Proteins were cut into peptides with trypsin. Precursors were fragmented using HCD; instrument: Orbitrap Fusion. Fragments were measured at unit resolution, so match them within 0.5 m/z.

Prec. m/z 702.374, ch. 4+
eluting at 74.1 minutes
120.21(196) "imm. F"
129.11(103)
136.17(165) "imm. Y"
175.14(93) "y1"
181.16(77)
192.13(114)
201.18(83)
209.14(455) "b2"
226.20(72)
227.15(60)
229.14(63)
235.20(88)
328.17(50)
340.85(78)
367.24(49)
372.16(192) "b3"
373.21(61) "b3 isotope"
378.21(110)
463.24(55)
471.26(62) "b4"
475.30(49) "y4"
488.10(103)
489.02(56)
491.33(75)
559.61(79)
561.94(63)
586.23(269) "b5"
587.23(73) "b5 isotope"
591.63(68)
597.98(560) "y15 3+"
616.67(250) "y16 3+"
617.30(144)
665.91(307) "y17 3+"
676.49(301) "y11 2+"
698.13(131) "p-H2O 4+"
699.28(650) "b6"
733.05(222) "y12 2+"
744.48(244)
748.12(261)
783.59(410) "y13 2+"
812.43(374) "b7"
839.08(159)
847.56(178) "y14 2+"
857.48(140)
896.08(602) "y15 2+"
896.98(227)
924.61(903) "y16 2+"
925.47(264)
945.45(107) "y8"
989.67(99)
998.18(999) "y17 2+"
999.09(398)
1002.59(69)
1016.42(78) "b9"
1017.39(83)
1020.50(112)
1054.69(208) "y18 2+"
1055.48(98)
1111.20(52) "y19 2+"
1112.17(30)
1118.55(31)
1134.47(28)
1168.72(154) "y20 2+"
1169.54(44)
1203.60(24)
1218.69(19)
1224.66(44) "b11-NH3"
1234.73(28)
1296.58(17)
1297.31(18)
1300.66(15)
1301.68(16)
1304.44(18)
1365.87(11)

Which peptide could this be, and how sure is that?
AHYVDIIFGPQTLHRLPEMINSVR (secure, 99%)

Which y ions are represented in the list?
y1, y4, y8, y11, y12, y13, y14, y15, y16, y17, y18, y19 and y20.